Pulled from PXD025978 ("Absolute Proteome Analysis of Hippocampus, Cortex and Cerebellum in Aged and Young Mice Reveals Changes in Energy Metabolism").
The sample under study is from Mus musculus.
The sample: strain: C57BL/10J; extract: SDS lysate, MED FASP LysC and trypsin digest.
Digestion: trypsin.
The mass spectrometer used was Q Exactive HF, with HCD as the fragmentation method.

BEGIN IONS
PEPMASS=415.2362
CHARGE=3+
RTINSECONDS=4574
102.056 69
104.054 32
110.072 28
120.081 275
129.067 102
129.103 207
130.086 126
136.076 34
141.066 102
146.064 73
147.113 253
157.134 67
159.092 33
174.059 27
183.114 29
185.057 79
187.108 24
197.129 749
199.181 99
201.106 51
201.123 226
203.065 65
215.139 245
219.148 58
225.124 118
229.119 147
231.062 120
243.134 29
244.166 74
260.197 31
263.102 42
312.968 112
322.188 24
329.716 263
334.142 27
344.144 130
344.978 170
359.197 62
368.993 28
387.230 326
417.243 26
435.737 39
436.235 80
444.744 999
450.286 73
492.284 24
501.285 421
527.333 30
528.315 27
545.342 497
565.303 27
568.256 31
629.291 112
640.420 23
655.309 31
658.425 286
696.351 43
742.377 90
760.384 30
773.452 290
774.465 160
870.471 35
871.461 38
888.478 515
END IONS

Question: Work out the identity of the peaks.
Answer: 444.744 y7++, 888.478 y7+, 545.342 y4+, 501.285 y8++, 387.230 y6++, 773.452 y6+, 658.425 y5+, 329.716 y5++, 147.113 y1+, 215.139 a2+, 201.123 internal ID-CO, 129.103 y1-H2O+, 229.119 internal ID, 344.144 internal IDD, 130.086 y1-NH3+, 231.062 internal DD, 225.124 b2-H2O+, 102.056 a1+, 203.065 internal DD-CO, 435.737 y7-H2O++, 871.461 y7-NH3+, 870.471 y7-H2O+, 260.197 y2+, 568.256 b5-H2O+, 527.333 y4-H2O+, 243.134 b2+, 528.315 y4-NH3+, 492.284 y8-H2O++, 640.420 y5-H2O+

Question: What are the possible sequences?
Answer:
* ELIDDIERLK - firm, 99%

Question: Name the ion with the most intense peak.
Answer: m/z 444.744 is labelled y7++, which refers to the last 7 residues (DDIERLK), charge 2+.

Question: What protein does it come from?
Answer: Cytohesin-3 (Cyth3, O08967), residues 33 to 42.

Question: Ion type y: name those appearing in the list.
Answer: y1, y2, y4, y5, y6, y7 and y8.